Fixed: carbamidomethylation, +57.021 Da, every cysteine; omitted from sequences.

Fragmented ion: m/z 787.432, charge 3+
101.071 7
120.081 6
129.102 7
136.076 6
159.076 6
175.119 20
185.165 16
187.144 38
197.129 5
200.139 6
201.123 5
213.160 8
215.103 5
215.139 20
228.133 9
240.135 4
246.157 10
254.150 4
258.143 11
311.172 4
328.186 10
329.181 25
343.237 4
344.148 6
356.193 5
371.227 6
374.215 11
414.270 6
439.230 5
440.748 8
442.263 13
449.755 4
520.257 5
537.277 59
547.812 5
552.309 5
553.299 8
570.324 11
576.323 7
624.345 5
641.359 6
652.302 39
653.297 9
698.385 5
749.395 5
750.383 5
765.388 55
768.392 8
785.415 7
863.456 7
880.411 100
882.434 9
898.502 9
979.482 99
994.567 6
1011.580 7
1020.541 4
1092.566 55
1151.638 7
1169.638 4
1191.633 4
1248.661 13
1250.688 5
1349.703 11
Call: TLNLQAGSIITGVIVDIDYQAR (prob. 99%)
PTMs: none; Bonds covered: 20 of 21; Observed mass: 2359.274 Da; Residues whose order the peaks leave open: T1-L2
Identified fragments: {"imm Q": 101.071, "imm Y": 136.076, "int TG": 159.076, "y1": 175.119, "int VI-CO": 185.165, "a2": 187.144, "b2-H2O": 197.129, "int LN-CO": 200.139, "int SI": 201.123, "int VI": 213.160, "int VD": 215.103, "b2": 215.139, "int LN": 228.133, "int GSI-H2O": 240.135, "y2": 246.157, "int GSI": 258.143, "b3-H2O": 311.172, "int IVD": 328.186, "b3": 329.181, "int DID": 344.148, "int NLQ": 356.193, "int GSII": 371.227, "y3": 374.215, "a4": 414.270, "b4": 442.263, "y4": 537.277, "b5-H2O": 552.309, "b5-NH3": 553.299, "b5": 570.324, "b6": 641.359, "y5": 652.302, "b7": 698.385, "y6": 765.388, "b8-NH3": 768.392, "b8": 785.415, "y7": 880.411, "b9": 898.502, "y8": 979.482, "b10": 1011.580, "y9": 1092.566, "b12-H2O": 1151.638, "y10": 1191.633, "y11": 1248.661, "y12": 1349.703}

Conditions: The digesting enzyme was trypsin.